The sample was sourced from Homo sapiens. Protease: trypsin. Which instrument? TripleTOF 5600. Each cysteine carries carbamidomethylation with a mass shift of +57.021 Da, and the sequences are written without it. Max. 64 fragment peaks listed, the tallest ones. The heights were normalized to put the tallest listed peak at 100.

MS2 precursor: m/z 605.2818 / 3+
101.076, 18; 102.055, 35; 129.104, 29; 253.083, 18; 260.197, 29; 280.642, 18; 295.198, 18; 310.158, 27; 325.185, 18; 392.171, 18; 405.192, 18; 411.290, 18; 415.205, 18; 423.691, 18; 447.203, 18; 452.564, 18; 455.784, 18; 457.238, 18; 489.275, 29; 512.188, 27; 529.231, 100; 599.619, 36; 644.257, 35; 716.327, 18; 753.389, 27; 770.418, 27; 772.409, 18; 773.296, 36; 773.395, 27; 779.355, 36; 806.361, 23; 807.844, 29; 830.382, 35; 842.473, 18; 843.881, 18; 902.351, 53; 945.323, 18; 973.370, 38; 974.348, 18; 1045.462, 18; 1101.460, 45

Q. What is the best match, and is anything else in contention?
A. KAGQLSQGAAEEDHGCR, almost certain

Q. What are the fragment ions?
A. immonium E 102.055; y3 392.171; int QLSQ 457.238; y4 529.231; y5 644.257; b8-NH3 753.389; b8 770.418; y6 773.296; y15++ 807.844; y7 902.351; y8 973.370; y10 1101.460

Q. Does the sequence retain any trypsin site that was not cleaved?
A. The sequence shows 1: after K1.

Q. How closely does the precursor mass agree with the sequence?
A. Since the calculated m/z is 605.2797, the error works out to +3.4 ppm.

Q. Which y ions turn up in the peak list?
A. y3, y4, y5, y6, y7, y8, y10 and y15.

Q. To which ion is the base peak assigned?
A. m/z 529.231 is assigned as y4, that is, the last 4 residues (HGCR), charge 1+.